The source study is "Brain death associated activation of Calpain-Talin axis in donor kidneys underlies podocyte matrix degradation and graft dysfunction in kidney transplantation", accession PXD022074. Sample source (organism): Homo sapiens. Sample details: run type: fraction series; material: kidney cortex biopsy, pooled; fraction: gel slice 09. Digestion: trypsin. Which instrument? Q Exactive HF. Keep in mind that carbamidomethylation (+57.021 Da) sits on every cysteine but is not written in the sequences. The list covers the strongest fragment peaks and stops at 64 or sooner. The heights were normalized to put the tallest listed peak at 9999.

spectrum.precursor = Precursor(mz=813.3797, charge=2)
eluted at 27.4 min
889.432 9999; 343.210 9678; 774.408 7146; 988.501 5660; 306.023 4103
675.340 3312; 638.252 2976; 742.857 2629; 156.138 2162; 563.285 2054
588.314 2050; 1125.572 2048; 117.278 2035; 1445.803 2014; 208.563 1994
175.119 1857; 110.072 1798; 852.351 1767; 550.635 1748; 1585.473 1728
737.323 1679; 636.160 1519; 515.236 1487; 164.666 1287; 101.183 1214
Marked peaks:
m/z 175.119: y1
m/z 588.314: y5
m/z 675.340: y6
m/z 774.408: y7
m/z 889.432: y8
m/z 988.501: y9
m/z 1125.572: y10
m/z 563.285: y10²⁺
m/z 742.857: y14²⁺
m/z 638.252: b6
m/z 737.323: b7
m/z 852.351: b8
m/z 110.072: H immonium
Leading candidate: (+26)-DSSGQHVDVSPTSQR
Certainty: good
PTMs: an acetaldehyde adduct on the N-terminus; Precursor error: +0.4 ppm; Intensity explained: 59%; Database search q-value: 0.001; Taxon: Homo sapiens